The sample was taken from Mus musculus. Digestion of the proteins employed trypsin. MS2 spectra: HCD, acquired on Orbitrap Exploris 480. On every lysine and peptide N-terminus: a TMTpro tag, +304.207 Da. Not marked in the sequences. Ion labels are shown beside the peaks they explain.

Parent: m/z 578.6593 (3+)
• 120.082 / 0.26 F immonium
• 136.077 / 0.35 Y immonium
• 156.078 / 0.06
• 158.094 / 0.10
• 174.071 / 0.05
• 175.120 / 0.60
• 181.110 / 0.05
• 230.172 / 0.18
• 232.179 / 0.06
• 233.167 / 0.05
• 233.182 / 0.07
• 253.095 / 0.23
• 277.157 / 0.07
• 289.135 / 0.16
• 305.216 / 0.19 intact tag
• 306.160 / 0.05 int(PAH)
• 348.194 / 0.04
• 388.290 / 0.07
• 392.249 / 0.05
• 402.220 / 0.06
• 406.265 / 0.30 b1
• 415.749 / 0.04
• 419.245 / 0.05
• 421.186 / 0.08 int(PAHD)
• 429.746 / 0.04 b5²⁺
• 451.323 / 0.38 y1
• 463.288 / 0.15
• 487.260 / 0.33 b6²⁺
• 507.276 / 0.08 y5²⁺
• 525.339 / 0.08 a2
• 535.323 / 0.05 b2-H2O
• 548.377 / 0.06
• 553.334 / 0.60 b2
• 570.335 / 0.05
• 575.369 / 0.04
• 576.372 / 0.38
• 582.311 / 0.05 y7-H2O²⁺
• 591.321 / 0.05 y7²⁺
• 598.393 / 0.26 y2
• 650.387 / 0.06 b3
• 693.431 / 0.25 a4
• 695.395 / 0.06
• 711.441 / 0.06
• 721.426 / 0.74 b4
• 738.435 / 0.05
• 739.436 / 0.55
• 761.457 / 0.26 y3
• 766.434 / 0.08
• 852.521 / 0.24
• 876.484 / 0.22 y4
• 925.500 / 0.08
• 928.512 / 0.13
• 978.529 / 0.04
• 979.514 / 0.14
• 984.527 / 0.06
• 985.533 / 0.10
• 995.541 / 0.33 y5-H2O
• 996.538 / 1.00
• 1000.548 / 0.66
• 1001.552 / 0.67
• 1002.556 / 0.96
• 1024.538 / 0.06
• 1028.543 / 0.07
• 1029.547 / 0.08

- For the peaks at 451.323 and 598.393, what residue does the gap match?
  The step is 147.070; phenylalanine (F) has residue mass 147.068 and matches it.

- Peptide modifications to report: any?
  No, none to report.

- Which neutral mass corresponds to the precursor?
  Neutral mass: 1732.956 Da; formula: (m/z − 1.00728) × 3.

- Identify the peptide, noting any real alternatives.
  TFPAHDYFK
Posterior probability: 99%

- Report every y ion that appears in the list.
  y1, y2, y3, y4, y5 and y7.